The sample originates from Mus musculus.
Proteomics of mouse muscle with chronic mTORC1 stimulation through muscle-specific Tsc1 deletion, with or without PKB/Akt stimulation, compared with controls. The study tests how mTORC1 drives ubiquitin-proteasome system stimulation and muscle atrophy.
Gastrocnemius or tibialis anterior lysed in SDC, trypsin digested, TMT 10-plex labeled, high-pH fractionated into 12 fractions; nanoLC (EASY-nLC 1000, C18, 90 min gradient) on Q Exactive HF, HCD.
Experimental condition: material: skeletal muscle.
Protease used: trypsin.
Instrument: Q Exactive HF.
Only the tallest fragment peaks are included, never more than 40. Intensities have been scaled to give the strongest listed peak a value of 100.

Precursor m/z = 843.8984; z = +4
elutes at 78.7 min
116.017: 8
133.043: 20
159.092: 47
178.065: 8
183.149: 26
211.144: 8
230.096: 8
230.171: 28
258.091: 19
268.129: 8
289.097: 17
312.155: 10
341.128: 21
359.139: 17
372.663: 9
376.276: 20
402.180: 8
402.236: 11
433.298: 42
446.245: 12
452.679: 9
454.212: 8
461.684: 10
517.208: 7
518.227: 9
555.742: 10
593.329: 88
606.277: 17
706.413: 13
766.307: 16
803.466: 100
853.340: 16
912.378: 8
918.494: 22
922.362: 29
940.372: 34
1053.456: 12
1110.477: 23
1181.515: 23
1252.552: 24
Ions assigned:
y1 +K(tmt): 376.276
y2 +G: 433.298
y3 +C(cam): 593.329
y4 +I: 706.413
y5 +P: 803.466
y5++: 402.236
y6 +D: 918.494
b2 +(tmt)-SE: 446.245
b3 +C(cam): 606.277
b4 +C(cam): 766.307
b5 +S: 853.340
b6 +S: 940.372
b7 +L: 1053.456
b8 +G: 1110.477
b9 +A: 1181.515
b10 +A: 1252.552
b6-H2O: 922.362
a6: 912.378
internal-PI-CO: 183.149
internal-PI: 211.144
internal-PC(cam)-CO: 230.096
internal-PC(cam): 258.091
internal-C(cam)Q: 289.097
internal-PC(cam)T-H2O: 341.128
internal-PC(cam)T: 359.139
internal-IC(cam)Q: 402.180
internal-C(cam)QLD: 517.208
immonium C(cam): 133.043
immonium W: 159.092
tag ion: 230.171
Top hit: (tmt)-SEC(cam)C(cam)SSLGAAWGSPC(cam)TIC(cam)QLDPIC(cam)GK(tmt) (near certain)
PTMs: a TMT 6/10/11-plex tag on the N-terminus, carbamidomethylation on C3, carbamidomethylation on C4, carbamidomethylation on C15, carbamidomethylation on C18, carbamidomethylation on C24 and a TMT 6/10/11-plex tag on K26
Monoisotopic mass: 3371.5483 Da
Bond coverage: 15 of 25
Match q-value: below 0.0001
Protein match: Fibrillin-1 (Fbn1, Q61554)
Precursor neutral mass: 3371.564 Da
Residues whose order the peaks leave open: S1-E2, W11-L20